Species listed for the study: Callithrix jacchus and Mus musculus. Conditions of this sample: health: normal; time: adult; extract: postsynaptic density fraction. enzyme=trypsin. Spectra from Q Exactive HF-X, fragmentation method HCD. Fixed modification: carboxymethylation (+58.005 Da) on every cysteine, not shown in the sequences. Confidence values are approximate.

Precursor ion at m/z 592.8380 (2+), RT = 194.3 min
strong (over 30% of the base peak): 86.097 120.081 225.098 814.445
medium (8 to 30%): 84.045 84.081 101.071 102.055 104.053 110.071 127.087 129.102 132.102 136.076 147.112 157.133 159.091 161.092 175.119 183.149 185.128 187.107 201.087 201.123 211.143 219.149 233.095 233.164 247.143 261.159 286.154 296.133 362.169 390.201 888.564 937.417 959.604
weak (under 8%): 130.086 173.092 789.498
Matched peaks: 161.092 (y2 +AA), 814.445 (b8), 84.045 (imm E-H2O), 84.081 (imm K-NH3), 86.097 (imm L/I), 102.055 (imm E), 120.081 (imm F)
Peptide: KGPVVFGEPIAA, 0.60 or another sequence or form, 0.40